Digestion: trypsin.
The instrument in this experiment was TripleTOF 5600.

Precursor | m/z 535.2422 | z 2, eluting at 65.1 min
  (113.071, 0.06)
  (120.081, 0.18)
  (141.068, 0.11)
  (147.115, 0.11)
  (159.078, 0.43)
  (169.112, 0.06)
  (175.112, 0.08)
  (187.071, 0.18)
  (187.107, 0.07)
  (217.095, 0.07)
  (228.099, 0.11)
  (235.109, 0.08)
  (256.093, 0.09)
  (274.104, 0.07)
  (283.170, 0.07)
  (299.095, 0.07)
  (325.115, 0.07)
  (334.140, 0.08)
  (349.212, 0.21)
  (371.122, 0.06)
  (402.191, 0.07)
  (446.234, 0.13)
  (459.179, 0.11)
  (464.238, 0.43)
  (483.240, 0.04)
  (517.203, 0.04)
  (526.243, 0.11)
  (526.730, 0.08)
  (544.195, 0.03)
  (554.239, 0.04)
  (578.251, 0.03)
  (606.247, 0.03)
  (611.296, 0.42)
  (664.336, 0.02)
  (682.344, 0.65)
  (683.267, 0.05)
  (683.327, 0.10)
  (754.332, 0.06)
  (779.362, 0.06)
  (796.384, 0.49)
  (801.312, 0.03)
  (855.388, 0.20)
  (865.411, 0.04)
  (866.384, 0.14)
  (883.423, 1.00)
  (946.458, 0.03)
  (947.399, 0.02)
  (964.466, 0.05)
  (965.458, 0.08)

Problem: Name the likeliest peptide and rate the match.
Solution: DASNAFDTTK
ID confidence: confident, 99%

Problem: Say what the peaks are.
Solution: 120.081 imm(F) | 147.115 y1 | 159.078 a2 | 187.071 b2 | 256.093 b3-H2O | 274.104 b3 | 334.140 int AFD | 349.212 y3 | 371.122 b4-NH3 | 459.179 b5 | 464.238 y4 | 526.243 parent-H2O 2+ | 526.730 parent-NH3 2+ | 606.247 b6 | 611.296 y5 | 664.336 y6-H2O | 682.344 y6 | 779.362 y7-NH3 | 796.384 y7 | 865.411 y8-H2O | 866.384 y8-NH3 | 883.423 y8

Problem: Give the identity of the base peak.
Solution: Ion: y8. m/z: 883.423. Corresponds to the last 8 residues (SNAFDTTK), charge 1+.

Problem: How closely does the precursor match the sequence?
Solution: Error in ppm: -2.4 (calculated m/z 535.2435).

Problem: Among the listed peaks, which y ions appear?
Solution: y1, y3, y4, y5, y6, y7 and y8.